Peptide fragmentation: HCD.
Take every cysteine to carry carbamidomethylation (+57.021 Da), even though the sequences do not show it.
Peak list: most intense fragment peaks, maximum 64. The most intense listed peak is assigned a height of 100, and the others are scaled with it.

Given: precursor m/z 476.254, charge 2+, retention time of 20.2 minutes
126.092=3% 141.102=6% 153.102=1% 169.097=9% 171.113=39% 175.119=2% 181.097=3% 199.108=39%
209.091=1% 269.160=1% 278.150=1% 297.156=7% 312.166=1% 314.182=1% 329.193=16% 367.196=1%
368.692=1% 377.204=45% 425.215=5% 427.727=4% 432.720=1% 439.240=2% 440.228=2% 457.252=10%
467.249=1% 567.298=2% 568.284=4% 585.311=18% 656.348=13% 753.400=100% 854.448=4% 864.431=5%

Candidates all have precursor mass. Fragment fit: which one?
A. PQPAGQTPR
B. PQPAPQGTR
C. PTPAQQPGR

C

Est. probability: 99%
Peak identities:
- 141.102: int(PA-CO)
- 169.097: int(PA)
- 171.113: a(2)
- 175.119: y(1)
- 181.097: b(2)-H2O
- 199.108: b(2)
- 278.150: b(3)-H2O
- 297.156: int(PAQ)
- 312.166: y(3)-NH3
- 329.193: y(3)
- 367.196: b(4)
- 368.692: y(7)-NH3(2+)
- 377.204: y(7)(2+)
- 425.215: int(PAQQ)
- 427.727: y(8)(2+)
- 439.240: y(4)-H2O
- 440.228: y(4)-NH3
- 457.252: y(4)
- 467.249: precursor-H2O(2+)
- 568.284: y(5)-NH3
- 585.311: y(5)
- 656.348: y(6)
- 753.400: y(7)
- 854.448: y(8)